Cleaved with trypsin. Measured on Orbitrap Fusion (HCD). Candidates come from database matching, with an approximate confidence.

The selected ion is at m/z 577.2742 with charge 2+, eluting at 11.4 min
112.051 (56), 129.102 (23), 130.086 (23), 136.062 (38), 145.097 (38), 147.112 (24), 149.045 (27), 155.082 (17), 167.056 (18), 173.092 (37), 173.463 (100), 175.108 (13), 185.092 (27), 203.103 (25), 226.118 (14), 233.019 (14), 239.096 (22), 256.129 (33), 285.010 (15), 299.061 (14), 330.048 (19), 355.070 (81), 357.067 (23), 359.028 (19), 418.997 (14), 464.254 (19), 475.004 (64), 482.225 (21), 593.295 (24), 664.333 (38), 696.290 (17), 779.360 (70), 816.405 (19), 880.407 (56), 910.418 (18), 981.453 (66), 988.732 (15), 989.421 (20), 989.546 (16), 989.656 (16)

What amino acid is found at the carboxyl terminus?
Lysine, written K.

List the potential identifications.
ATTTDAEGM(ox)IK [very high]

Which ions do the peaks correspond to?
y1 (147.112); y4 (464.254); y5 (593.295); y6 (664.333); y7 (779.360); y8 (880.407); y9 (981.453); b2 (173.092); y1-H2O (129.102); y1-NH3 (130.086); y8-CH4SO (816.405); y9-H2O^2 (482.225); b2-H2O (155.082); b3-H2O (256.129); b10-H2O (989.421); a2 (145.097); internal TT-CO (175.108); internal TT-H2O (185.092); internal TT (203.103)

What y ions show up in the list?
y1, y4, y5, y6, y7, y8 and y9.

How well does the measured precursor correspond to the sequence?
Referenced to the computed m/z of 577.2739, the error is +0.5 ppm.

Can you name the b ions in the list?
b2.